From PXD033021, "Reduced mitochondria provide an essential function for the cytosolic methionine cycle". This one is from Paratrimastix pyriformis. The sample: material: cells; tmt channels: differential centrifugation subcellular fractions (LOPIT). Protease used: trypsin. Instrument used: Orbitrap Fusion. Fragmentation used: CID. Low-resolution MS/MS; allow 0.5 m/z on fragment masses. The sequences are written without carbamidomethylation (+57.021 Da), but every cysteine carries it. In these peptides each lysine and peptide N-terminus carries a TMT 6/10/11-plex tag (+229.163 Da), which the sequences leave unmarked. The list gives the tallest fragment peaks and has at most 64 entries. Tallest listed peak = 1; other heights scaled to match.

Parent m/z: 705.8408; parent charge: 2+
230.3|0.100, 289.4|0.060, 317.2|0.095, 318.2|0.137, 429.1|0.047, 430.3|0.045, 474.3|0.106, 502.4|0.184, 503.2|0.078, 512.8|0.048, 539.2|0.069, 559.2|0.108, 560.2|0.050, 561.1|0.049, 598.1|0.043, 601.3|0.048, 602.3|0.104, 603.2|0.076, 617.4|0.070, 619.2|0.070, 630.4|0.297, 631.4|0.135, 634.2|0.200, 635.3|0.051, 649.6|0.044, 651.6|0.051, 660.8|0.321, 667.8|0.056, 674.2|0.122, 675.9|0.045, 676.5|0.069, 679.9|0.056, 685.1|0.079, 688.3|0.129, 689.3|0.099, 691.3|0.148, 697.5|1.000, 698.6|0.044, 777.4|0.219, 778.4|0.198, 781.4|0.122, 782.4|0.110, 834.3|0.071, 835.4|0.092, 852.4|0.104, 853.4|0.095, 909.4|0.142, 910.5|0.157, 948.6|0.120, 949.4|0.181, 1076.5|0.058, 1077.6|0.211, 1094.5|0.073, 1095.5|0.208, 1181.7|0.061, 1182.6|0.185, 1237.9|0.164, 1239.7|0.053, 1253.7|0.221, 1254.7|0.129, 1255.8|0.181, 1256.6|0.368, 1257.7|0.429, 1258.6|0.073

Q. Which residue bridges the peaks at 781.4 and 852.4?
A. It works out to 71.0, which fits alanine (A) (residue mass 71.0).

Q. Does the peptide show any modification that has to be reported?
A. None to report.

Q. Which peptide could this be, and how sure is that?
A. {"SGQGAFGNQCR": "high"}

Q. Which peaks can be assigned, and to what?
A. y(5) (634.2) | y(6) +F (781.4) | y(7) +A (852.4) | y(8) +G (909.4) | y(10) +GQ (1094.5) | b(1) +S (317.2) | b(3) +GQ (502.4) | b(5) +GA (630.4) | b(6) +F (777.4) | b(8) +GN (948.6) | b(9) +Q (1076.5) | y(7)-NH3 (835.4) | y(10)-NH3 (1077.6) | a(3) (474.3) | b(4) or y(4)-H2O (559.2) | b(3) isotope (503.2) | b(5) isotope (631.4) | y(5) isotope (635.3)

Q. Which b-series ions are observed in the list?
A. b1, b3, b5, b6, b8 and b9.

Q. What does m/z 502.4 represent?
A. m/z 502.4 represents b(3), namely the first 3 residues (SGQ), charge 1+.